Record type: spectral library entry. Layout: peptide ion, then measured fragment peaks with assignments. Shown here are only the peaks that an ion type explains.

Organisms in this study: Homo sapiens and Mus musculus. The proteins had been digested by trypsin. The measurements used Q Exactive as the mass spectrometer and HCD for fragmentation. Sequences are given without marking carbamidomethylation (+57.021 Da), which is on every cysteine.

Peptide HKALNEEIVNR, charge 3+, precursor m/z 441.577
<peaks>
102.055=77.93 [immonium E]
110.072=72.40 [immonium H]
112.087=14.99 [immonium R-NH3]
125.071=16.13 [b2-NH3++]
158.093=13.99 [y1-NH3]
175.119=64.60 [y1]
289.162=35.04 [y2]
371.201=17.08 [y3-NH3]
388.231=100.00 [y3]
411.711=14.60 [b7++]
450.283=16.87 [b4]
501.317=89.18 [y4]
630.357=42.13 [y5]
676.341=14.14 [b6-NH3]
822.407=14.97 [b7]
</peaks>
Estimated confidence: 98%

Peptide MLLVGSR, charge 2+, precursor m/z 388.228
<peaks>
60.045=6.95 [immonium S]
72.082=21.26 [immonium V]
86.097=100.00 [immonium L/I]
104.053=26.46 [immonium M]
112.087=3.22 [immonium R-NH3]
158.092=3.10 [y1-NH3]
175.119=15.41 [y1]
199.181=7.71 [int. LL-CO]
217.137=54.93 [a2]
227.176=3.26 [int. LL]
245.132=19.04 [b2]
302.147=2.65 [y3-NH3]
319.172=13.50 [y3]
358.217=3.10 [b3]
418.241=19.75 [y4]
531.326=37.43 [y5]
644.409=8.33 [y6]
</peaks>
Estimated confidence: 99%

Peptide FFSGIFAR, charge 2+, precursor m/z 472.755
<peaks>
86.097=100.00 [immonium L/I]
120.081=81.88 [immonium F]
158.092=5.05 [y1-NH3]
175.119=21.62 [y1]
267.150=17.77 [a2]
295.145=5.52 [b2]
563.331=6.07 [y5]
650.361=27.34 [y6]
797.428=4.34 [y7]
</peaks>
Estimated confidence: 98%